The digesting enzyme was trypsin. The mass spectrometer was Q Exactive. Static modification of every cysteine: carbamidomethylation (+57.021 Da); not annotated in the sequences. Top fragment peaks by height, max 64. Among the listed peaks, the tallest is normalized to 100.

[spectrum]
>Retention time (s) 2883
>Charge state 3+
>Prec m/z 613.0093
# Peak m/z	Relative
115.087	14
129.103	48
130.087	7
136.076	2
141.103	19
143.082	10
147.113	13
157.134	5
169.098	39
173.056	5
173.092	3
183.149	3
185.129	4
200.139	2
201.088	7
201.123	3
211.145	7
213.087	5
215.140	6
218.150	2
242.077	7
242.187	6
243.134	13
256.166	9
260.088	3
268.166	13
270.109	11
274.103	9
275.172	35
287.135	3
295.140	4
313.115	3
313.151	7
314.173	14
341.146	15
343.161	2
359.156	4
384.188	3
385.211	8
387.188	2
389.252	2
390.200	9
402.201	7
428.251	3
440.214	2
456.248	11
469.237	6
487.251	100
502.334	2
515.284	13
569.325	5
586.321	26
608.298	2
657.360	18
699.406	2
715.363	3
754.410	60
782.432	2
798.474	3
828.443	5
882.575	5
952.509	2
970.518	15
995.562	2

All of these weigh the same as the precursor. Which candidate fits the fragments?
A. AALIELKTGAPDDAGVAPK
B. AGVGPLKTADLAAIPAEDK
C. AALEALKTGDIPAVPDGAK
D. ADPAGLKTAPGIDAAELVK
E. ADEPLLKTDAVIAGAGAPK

(C)
b and y ions that find a matching peak: 4 for A, 1 for B, 16 for C, 2 for D and 1 for E.

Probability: 99%
Assigned peaks:
mz,ion
115.087,a2
129.103,y1-H2O
130.087,y1-NH3
141.103,int. PA-CO
143.082,b2
147.113,y1
157.134,int. AL-CO
169.098,int. PA
173.092,int. EA-CO
183.149,int. IP-CO
185.129,int. AL
200.139,y2-H2O
201.088,int. EA
201.123,y2-NH3
211.145,int. IP
213.087,int. PD
215.140,int. LE-CO
218.150,y2
242.187,int. LK
243.134,int. LE
256.166,b3
268.166,int. PAV
270.109,int. PDG
274.103,int. TGD
275.172,y3
314.173,int. ALE
341.146,int. PDGA
385.211,b4
387.188,int. TGDI
390.200,y4
402.201,int. KTGD
428.251,b9 2+
456.248,b5
469.237,y5-H2O
487.251,y5
569.325,b6
586.321,y6
657.360,y7
754.410,y8
782.432,y16-H2O 2+
798.474,b8
952.509,b10-H2O
970.518,b10
Probable co-eluting peptide: DGSAVTANLQGPLIINKK, 3+, precursor 613.68. Ions: b2 173.056, b3 260.088, y3 389.252, y4 502.334, y8 882.575